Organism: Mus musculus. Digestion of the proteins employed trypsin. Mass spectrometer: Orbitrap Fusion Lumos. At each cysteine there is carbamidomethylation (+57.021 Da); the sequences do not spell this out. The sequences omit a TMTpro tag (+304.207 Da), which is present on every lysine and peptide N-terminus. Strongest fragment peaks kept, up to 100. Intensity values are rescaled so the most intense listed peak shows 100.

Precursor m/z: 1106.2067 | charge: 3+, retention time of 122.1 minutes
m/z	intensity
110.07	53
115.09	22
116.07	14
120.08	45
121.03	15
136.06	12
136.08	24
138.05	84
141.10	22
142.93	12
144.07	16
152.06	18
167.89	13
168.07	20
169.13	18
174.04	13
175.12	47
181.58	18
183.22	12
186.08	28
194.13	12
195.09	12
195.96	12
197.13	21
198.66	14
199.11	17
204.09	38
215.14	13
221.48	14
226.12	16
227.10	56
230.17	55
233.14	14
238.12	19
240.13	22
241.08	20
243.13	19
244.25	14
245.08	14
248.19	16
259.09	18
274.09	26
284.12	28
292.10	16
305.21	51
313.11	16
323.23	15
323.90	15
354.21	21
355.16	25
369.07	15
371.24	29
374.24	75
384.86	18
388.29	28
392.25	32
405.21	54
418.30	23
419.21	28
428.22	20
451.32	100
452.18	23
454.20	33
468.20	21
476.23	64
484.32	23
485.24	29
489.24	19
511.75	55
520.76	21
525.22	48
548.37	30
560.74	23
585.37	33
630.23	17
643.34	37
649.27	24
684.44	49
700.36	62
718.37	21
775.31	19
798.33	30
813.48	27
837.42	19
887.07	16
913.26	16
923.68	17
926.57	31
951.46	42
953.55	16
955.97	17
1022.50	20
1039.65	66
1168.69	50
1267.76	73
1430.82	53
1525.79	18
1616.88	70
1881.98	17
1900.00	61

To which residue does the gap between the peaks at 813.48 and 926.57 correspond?
The gap amounts to 113.09; the matching residue is leucine or isoleucine (L/I) at residue mass 113.08.

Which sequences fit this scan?
#1 S(+79.97)PGDGHNAPAEGPEGEYVELLEVTLPVR	0.99

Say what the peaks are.
175.12  y(1)
371.24  y(3)
484.32  y(4)
585.37  y(5)
684.44  y(6)
813.48  y(7)
926.57  y(8)
1039.65  y(9)
1168.69  y(10)
1267.76  y(11)
1430.82  y(12)
1616.88  y(14)
1900.00  y(17)
798.33  b(5)
468.20  b(6)(2+)
525.22  b(7)(2+)
560.74  b(8)(2+)
354.21  y(3)-NH3
1881.98  y(17)-H2O
643.34  b(4)-H3PO4
700.36  b(5)-H3PO4
837.42  b(6)-H3PO4
419.21  b(6)-H3PO4(2+)
951.46  b(7)-H3PO4
476.23  b(7)-H3PO4(2+)
1022.50  b(8)-H3PO4
511.75  b(8)-H3PO4(2+)
169.13  internal PV-CO
195.09  internal GH
197.13  internal PV
199.11  internal PE-CO
215.14  internal TL
227.10  internal PE
240.13  internal APA
243.13  internal EL
284.12  internal EGP
355.16  internal PAEG
110.07  imm. H
136.08  imm. Y
305.21  cleaved tag